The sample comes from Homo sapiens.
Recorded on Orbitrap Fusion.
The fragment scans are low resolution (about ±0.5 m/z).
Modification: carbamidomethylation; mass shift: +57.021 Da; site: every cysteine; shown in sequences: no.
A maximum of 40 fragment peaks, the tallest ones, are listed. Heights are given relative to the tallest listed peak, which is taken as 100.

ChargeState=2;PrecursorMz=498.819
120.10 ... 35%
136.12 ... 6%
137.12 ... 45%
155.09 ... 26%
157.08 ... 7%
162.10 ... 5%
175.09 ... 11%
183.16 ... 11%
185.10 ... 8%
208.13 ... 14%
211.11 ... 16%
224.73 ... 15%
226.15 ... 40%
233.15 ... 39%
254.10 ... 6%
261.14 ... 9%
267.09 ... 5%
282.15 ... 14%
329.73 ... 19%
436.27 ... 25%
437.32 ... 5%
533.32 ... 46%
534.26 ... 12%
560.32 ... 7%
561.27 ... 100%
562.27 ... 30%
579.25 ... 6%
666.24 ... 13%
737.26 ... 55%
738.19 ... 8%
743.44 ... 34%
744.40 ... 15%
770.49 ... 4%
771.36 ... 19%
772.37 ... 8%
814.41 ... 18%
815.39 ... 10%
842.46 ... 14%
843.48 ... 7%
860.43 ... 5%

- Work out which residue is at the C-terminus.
  Lysine, written K.

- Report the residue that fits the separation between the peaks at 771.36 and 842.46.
  Measured gap 71.10 versus residue mass 71.04: a match to alanine (A).

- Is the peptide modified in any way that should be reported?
  Yes (a heavy SILAC label on R1 and a heavy SILAC label on K9).

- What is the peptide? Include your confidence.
  1. R[Label:13C(6)15N(4)]SPPIPLAK[Label:13C(6)15N(2)]	0.99

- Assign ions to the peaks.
  137.12 [y1-H2O], 155.09 [y1], 208.13 [y2-H2O], 224.73 [b4++], 226.15 [y2 or a2], 254.10 [b2], 329.73 [b6++], 436.27 [y4], 437.32 [y4 isotope], 561.27 [b5], 562.27 [b5 isotope], 743.44 [y7], 744.40 [y7 isotope], 771.36 [b7], 772.37 [b7 isotope], 842.46 [b8], 843.48 [b8 isotope]

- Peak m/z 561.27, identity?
  The ion b5 accounts for m/z 561.27: the first 5 residues (RSPPI), charge 1+.